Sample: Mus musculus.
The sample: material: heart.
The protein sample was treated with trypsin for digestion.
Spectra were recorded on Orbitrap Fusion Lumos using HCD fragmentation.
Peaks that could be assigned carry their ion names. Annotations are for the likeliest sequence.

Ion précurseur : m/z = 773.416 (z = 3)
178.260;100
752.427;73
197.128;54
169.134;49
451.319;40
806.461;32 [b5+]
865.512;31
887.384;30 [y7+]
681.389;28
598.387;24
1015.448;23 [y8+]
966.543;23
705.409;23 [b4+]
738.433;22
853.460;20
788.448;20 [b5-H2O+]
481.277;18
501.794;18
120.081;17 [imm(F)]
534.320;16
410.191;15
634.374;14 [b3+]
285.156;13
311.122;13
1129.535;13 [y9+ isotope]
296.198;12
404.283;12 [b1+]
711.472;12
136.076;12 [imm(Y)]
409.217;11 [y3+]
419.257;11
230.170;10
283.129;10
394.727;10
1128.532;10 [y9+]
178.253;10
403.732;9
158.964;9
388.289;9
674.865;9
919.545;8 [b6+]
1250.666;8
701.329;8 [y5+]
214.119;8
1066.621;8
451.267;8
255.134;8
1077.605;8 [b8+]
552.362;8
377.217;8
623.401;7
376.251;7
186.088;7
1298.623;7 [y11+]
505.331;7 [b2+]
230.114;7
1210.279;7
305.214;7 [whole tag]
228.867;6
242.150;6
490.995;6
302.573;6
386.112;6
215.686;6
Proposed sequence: [+304.2071]-VTEATITGLIQGEEYSFR
Certainty: 0.99
Next best: none
Explained intensity: 25% | Bonds covered: 13 of 17 | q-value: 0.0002 | Taxon: Mus musculus | Observed mass: 2317.226 Da | Residues the ladder does not order: G12-E13, E14-Y15, S16-R18